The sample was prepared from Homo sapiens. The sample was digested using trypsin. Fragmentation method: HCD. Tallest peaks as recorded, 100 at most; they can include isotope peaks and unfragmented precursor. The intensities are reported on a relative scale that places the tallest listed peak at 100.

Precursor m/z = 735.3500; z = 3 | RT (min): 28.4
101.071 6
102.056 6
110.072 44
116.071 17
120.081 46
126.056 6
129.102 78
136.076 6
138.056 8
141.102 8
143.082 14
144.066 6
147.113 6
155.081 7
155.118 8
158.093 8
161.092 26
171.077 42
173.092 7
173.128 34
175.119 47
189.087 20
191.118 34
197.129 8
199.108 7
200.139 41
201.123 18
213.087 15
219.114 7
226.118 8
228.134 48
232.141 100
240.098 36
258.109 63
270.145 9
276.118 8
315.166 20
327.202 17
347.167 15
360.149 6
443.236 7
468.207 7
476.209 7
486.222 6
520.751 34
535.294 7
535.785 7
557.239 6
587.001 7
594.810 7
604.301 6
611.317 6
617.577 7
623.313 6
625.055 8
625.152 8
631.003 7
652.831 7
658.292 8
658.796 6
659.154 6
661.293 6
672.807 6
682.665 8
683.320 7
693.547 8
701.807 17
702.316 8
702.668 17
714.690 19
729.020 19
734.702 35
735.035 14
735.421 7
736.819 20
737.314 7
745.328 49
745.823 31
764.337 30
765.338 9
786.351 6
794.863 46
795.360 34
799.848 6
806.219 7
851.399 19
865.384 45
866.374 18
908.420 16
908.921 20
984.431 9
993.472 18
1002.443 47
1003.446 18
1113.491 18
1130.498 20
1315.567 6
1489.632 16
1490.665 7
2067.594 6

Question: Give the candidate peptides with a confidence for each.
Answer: TSSINLVSSNAQHTC[Carbamidomethyl]KEDGR
Reliability: 99%

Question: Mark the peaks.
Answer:
Imm-Q 101.07
Imm-E 102.06
Imm-H 110.07
y(1)-NH3 158.09
a(2) 161.09
b(2)-H2O 171.08
SI-CO internal 173.13
y(1) 175.12
b(2) 189.09
IN-CO internal 200.14
SI internal 201.12
IN internal 228.13
y(2) 232.14
b(3)-H2O 258.11
b(3) 276.12
SIN internal 315.17
NLV internal 327.20
y(3) 347.17
SSNA internal 360.15
y(4) 476.21
b(5)-NH3 486.22
y(9)-NH3++ 557.24
y(5) 604.30
y(11)++ 658.29
y(11)++ isotope 658.80
y(12)++ 701.81
y(13)++ 745.33
y(13)++ isotope 745.82
y(6) 764.34
y(6) isotope 765.34
y(14)-NH3++ 786.35
y(14)++ 794.86
y(14)++ isotope 795.36
y(15)++ 851.40
y(7) 865.38
y(16)++ 908.42
y(16)++ isotope 908.92
y(8)-H2O 984.43
y(8) 1002.44
y(8) isotope 1003.45
y(9)-NH3 1113.49
y(9) 1130.50
y(11) 1315.57
y(13) 1489.63

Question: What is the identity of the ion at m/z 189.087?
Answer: m/z 189.087, ion b(2), the first 2 residues (TS), charge 1+.

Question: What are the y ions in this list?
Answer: y1, y2, y3, y4, y5, y6, y7, y8, y9, y11, y12, y13, y14, y15 and y16.